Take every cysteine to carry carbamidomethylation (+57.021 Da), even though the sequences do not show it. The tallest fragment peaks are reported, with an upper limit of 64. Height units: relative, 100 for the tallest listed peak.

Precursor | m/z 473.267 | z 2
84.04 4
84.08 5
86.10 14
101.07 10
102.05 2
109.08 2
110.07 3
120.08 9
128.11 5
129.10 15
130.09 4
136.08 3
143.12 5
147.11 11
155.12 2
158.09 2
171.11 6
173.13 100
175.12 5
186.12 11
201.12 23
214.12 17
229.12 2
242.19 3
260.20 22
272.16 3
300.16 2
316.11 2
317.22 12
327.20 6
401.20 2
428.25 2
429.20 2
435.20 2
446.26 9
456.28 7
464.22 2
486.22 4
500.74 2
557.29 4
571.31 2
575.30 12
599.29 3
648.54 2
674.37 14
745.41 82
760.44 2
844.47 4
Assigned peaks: y1 at 147.11, y2 at 260.20, y3 at 317.22, y4 at 446.26, y5 at 575.30, y6 at 674.37, y7 at 745.41, b2 at 201.12, b3 at 272.16, y1-H2O at 129.10, y1-NH3 at 130.09, y2-H2O at 242.19, y4-H2O at 428.25, y5-H2O at 557.29, a2 at 173.13, int VA-CO at 143.12, int VA at 171.11, int VE at 229.12, int EEG at 316.11, int AVEE at 429.20, E-H2O immonium at 84.04, K-NH3 immonium at 84.08, L/I immonium at 86.10, E immonium at 102.05
ID: TVAVEEGLK (99%)
Elemental formula: C41H72N10O15; Calculated mass: 944.5179 Da; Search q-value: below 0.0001; Neutral mass: 944.519 Da

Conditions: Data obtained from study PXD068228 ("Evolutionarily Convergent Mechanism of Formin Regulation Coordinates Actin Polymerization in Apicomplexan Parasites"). The sample is from Toxoplasma gondii ME49. Sample conditions: strain: ME49; extract: in-gel tryptic digest. Protease for the digest: trypsin. Note that the instrument was Orbitrap Eclipse.